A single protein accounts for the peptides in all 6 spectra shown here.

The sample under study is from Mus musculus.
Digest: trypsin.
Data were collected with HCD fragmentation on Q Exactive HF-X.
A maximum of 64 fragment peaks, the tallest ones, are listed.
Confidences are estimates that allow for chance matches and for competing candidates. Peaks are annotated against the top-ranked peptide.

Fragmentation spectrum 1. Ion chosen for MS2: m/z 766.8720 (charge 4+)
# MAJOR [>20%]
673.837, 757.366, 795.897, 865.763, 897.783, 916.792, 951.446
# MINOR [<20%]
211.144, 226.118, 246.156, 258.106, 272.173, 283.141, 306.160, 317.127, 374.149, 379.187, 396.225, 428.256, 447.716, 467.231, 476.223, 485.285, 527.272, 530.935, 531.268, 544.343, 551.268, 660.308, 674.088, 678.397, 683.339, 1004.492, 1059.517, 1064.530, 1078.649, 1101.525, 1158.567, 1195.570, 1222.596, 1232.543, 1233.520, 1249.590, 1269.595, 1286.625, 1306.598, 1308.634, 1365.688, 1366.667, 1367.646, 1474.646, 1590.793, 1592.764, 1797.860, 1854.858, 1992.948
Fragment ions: y2 (306.160), y5 (660.308), y6 (757.366), y6++ (379.187), y7++ (447.716), y8 (951.446), y8++ (476.223), y9 (1064.530), y10 (1195.570), y12 (1365.688), y12++ (683.339), y14 (1590.793), y14++ (795.897), y14+++ (530.935), y25+++ (897.783), y26+++ (916.792), b3 (317.127), b4 (374.149), b12 (1249.590), b13 (1306.598), b12-NH3 (1232.543), internal-PQ (226.118), internal-QGP (283.141), internal-PQGL (396.225), y14+++ 13C (531.268)
Interpretation: GMQGPPGPRENQGPAPQGLMIGHPPQEMR (prob. 0.99)

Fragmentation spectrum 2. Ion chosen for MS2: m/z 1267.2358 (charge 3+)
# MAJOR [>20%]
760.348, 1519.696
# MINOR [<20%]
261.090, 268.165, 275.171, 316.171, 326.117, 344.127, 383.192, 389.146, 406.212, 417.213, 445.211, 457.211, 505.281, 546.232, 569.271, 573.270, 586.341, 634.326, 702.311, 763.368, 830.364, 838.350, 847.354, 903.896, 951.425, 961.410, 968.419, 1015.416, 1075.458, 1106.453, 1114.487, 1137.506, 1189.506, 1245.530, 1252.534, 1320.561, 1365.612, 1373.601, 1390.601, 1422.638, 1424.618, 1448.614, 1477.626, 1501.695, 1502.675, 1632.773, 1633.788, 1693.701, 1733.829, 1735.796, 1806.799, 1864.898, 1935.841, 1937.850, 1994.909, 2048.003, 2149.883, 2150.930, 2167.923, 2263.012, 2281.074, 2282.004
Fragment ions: y2 (275.171), y3 (406.212), y4 (505.281), y5 (634.326), y6 (763.368), y8 (951.425), y9 (1137.506), y10 (1252.534), y11 (1365.612), y12 (1422.638), y13 (1519.696), y13++ (760.348), y14 (1632.773), y15 (1733.829), b3 (316.171), b4 (445.211), b5 (573.270), b6 (702.311), b7 (830.364), b8 (961.410), b12 (1390.601), b13 (1477.626), b15 (1693.701), b15++ (847.354), b16 (1806.799), b16++ (903.896), b17 (1935.841), b17++ (968.419), b19 (2167.923), y13-H2O (1501.695), y13-NH3 (1502.675), b15-H2O++ (838.350), b19-H2O (2149.883), b19-H2O++ (1075.458), b20-H2O (2263.012), internal-ME (261.090), internal-IPG (268.165), internal-PGLD (383.192), internal-MEQ (389.146), internal-PGLDW (569.271), y14 13C (1633.788)
Interpretation: LAMEQEQMGKDESSEIEMTIPGLDWGMEEVMQK (prob. 0.99)

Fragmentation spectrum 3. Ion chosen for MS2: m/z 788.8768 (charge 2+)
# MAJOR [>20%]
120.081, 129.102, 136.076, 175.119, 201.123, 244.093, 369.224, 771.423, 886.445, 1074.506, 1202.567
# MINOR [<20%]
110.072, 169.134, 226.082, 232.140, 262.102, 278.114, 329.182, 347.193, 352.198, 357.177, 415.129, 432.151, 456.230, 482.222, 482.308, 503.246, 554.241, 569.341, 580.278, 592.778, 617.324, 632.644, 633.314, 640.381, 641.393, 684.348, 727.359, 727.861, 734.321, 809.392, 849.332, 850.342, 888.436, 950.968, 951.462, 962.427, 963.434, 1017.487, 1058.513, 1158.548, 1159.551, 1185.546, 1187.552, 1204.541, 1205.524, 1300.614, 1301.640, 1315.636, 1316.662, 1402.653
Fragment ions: y1 (175.119), y3 (369.224), y4 (482.308), y5 (569.341), y6 (640.381), y7 (771.423), y8 (886.445), y9 (1017.487), y10 (1074.506), y11 (1202.567), b3 (262.102), b5 (503.246), y3-NH3 (352.198), y11-NH3 (1185.546), y11-H2O++ (592.778), b3-H2O (244.093), b4-H2O (357.177), internal-SL (201.123), internal-SLQ (329.182)
Interpretation: SSSLQGMDMASLPPR (prob. 0.99)
Likely also present: DSFDDRGPSLNPVLDYDHGSR, charge 3, m/z 788.03; its peaks: y4 (456.230), y6 (734.321), y8 (962.427), y10 (1158.548)

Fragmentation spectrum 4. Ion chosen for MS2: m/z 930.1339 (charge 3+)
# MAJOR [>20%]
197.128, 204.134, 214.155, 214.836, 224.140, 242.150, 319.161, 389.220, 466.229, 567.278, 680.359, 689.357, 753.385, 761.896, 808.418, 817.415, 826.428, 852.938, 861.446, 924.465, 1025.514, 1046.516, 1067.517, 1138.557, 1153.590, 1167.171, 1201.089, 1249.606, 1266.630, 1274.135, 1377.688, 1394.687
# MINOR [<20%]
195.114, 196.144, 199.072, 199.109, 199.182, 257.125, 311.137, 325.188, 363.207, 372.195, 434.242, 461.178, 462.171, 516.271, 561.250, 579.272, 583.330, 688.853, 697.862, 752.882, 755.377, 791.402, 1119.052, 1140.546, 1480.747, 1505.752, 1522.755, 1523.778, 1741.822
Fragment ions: y2 (204.134), y3 (319.161), y4 (466.229), y5 (567.278), y6 (680.359), y7 (808.418), y9 (1067.517), y10 (1138.557), y11 (1266.630), y12 (1394.687), y19++ (1119.052), y21++ (1274.135), b2 (242.150), b3 (389.220), b11++ (697.862), b12 (1522.755), b12++ (761.896), b14++ (861.446), y7-NH3 (791.402), y11-NH3 (1249.606), b2-H2O (224.140), b3-NH3 (372.195), b8-NH3++ (516.271), b11-NH3 (1377.688), b11-H2O++ (688.853), b11-NH3++ (689.357), b12-NH3 (1505.752), b12-H2O++ (752.882), b12-NH3++ (753.385), b13-NH3++ (817.415), b14-NH3++ (852.938), b17-NH3++ (1046.516), b19-NH3++ (1153.590), a2 (214.155), precursor-NH3+++ (924.465), internal-QQ (257.125), internal-FY (311.137)
Interpretation: QLFYKRPDFAQQQAMQQLTFDGK (prob. 0.99)

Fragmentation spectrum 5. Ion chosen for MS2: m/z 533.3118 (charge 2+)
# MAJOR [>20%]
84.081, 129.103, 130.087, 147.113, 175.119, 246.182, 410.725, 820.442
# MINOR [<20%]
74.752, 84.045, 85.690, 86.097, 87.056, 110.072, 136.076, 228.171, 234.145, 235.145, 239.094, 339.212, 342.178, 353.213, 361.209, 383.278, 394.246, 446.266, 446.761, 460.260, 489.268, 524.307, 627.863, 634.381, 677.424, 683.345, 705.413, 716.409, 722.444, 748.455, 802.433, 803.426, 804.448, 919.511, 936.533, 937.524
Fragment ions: y1 (147.113), y2 (246.182), y3 (361.209), y5 (489.268), y7 (683.345), y7++ (342.178), b3 (383.278), b6 (634.381), b7 (705.413), b7++ (353.213), b8 (820.442), b8++ (410.725), b9 (919.511), b9++ (460.260), y1-H2O (129.103), y1-NH3 (130.087), y2-H2O (228.171), b8-H2O (802.433), b8-NH3 (803.426), a7 (677.424), precursor-H2O++ (524.307), immonium K-NH3 (84.081), immonium L/I (86.097), immonium H (110.072)
Interpretation: ILRGHGADVK (prob. 0.99)

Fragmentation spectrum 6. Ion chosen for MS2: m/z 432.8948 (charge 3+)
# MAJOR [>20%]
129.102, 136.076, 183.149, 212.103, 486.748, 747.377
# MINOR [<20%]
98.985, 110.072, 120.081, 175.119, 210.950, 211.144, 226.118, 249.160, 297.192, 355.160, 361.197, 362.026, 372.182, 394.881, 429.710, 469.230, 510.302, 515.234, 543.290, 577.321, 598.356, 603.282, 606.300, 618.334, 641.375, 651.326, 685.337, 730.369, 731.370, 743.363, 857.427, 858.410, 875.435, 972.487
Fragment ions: y1 (175.119), y2 (361.197), y4 (618.334), y5 (747.377), y6 (875.435), y7 (972.487), y7++ (486.748), y8++ (543.290), y9+++ (394.881), b3 (212.103), y6-H2O (857.427), y6-NH3 (858.410), y6-NH3++ (429.710), internal-PL-CO (183.149), internal-PL (211.144), internal-PQ (226.118), internal-PQE (355.160)
Interpretation: GGPLPQEEKWR (prob. 0.99)

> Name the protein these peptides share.
pre-mRNA 3' end processing protein WDR33 (Wdr33, Q8K4P0).

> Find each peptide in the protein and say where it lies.
QLFYKRPDFAQQQAMQQLTFDGK (24-46), ILRGHGADVK (239-248), LAMEQEQMGKDESSEIEMTIPGLDWGMEEVMQK (452-484), GMQGPPGPRENQGPAPQGLMIGHPPQEMR (777-805), GGPLPQEEKWR (1029-1039), SSSLQGMDMASLPPR (1211-1225).

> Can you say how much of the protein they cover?
Coverage 9% (121/1330 residues).